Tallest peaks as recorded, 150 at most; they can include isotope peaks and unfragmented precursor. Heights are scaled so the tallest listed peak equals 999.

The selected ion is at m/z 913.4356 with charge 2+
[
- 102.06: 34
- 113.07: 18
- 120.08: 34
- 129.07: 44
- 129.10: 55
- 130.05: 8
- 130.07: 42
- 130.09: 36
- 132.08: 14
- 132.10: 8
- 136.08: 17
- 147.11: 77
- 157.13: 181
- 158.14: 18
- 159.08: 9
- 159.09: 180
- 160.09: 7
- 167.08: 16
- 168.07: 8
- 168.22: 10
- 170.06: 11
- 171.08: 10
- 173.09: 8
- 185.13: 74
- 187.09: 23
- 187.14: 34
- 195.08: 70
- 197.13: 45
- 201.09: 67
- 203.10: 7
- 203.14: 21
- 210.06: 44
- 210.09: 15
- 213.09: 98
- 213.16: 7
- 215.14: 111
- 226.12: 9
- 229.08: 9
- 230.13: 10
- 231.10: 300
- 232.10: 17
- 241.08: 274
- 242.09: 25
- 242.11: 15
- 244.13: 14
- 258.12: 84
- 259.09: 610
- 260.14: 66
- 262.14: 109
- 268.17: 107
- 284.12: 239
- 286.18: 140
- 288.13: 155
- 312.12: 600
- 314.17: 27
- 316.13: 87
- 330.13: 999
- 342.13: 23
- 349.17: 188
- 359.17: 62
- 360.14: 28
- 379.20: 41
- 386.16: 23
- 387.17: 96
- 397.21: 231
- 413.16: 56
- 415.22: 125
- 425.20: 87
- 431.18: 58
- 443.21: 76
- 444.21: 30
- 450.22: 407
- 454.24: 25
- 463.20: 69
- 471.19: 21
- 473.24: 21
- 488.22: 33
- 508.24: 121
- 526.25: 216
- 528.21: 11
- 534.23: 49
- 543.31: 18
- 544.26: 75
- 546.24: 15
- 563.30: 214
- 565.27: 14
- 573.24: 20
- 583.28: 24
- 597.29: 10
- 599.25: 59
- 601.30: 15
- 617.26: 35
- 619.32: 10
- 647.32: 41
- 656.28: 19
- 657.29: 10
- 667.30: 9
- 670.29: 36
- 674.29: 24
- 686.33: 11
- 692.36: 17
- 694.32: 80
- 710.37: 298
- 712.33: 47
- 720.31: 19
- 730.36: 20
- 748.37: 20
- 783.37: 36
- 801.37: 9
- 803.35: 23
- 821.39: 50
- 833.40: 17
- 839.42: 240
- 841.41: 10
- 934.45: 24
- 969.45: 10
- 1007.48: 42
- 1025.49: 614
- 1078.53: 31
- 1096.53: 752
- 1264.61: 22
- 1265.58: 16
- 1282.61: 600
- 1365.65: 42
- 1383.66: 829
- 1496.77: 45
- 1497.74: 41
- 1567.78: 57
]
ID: EEAITWAWEFLTSDK - 99%
Formula: C85H120N18O27
Share of listed intensity explained: 82%
Backbone bonds with an ion: 13 of 14
Protein match: Alanine--tRNA ligase (alaS, O34526)
Species: Bacillus subtilis
Neutral mass: 1824.857 Da
Stretches of unproven order: none
Peak labels:
102.06,a1
120.08,Imm-F
129.10,y1-18
130.09,y1-17
147.11,y1
157.13,internal AI-28
158.14,internal AI-28 isotope
159.09,Imm-W
160.09,Imm-W isotope
173.09,internal EA-28
185.13,internal AI
187.14,internal IT-28
197.13,internal IT-18
201.09,internal EA
215.14,internal IT
230.13,internal WA-28
231.10,a2
232.10,a2 isotope
241.08,b2-18
242.09,b2-18 isotope
244.13,y2-18
258.12,internal WA
259.09,b2
260.14,internal TW-28
262.14,y2
268.17,internal AIT-18
286.18,internal AIT
288.13,internal TW
312.12,b3-18
314.17,internal EAI
316.13,internal WE
330.13,b3
349.17,y3
359.17,internal TWA
387.17,internal AWE
415.22,a4
425.20,b4-18
443.21,b4
444.21,internal WAW
450.22,y4
463.20,internal WEF
526.25,b5-18
534.23,internal AWEF
544.26,b5
563.30,y5
573.24,internal WAWE
692.36,y6-18
710.37,y6
712.33,b6-18
783.37,b7-18
801.37,b7
839.42,y7
969.45,b8-18
1007.48,y8-18
1025.49,y8
1078.53,y9-18
1096.53,y9
1264.61,y10-18
1265.58,y10-17
1282.61,y10
1365.65,y11-18
1383.66,y11
1567.78,y13

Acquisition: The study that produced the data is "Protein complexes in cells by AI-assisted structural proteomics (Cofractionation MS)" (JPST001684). Species of origin: Bacillus subtilis subsp. subtilis str. 168. Conditions of this sample: strain: 168. Proteolysis was carried out with trypsin. Run on Q Exactive.